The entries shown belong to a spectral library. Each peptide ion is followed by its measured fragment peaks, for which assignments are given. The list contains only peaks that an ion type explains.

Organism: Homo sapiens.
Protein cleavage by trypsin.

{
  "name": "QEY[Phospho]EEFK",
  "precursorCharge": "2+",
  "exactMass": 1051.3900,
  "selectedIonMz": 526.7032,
  "mzs": [484.111, 517.697, 552.261, 630.178, 777.286, 924.348],
  "intensities": [492, 999, 869, 410, 260, 296],
  "annotation": ["b3-NH3", "p-H2O²⁺", "y4", "b4", "y5-H2O", "y6"]
}
Certainty: 0.90

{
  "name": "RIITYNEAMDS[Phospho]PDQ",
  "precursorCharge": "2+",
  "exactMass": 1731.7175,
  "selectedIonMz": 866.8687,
  "mzs": [213.089, 359.156, 383.274, 428.177, 484.318, 526.155, 543.206, 641.181, 647.390, 687.326, 744.836, 761.438, 772.223, 843.262, 890.474, 961.507, 972.313, 988.378, 1086.345, 1092.548, 1350.456, 1374.590, 1732.729],
  "intensities": [97, 328, 212, 118, 124, 491, 447, 287, 569, 91, 133, 281, 619, 299, 376, 360, 79, 128, 108, 860, 249, 110, 999],
  "annotation": ["internal PD", "y3", "b3", "y4-H3PO4", "b4", "y4", "y5-H3PO4", "y5", "b5", "b12-H3PO4²⁺", "b13-H3PO4²⁺", "b6", "y6", "y7", "b7", "b8", "y8", "y9-H3PO4", "y9", "b9", "y11", "b11", "p"]
}
Certainty: 0.99

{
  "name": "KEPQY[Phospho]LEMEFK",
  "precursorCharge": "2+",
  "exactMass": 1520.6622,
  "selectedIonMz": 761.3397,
  "mzs": [405.207, 554.270, 614.753, 632.772, 683.306, 726.280, 752.338, 752.823, 968.420, 1039.408, 1264.534],
  "intensities": [160, 231, 204, 999, 81, 136, 125, 187, 115, 198, 159],
  "annotation": ["y3-H2O", "y4", "b9²⁺", "y9²⁺", "y5", "b5", "p-H2O²⁺", "p-NH3²⁺", "b7", "y7", "y9"]
}
Certainty: 0.99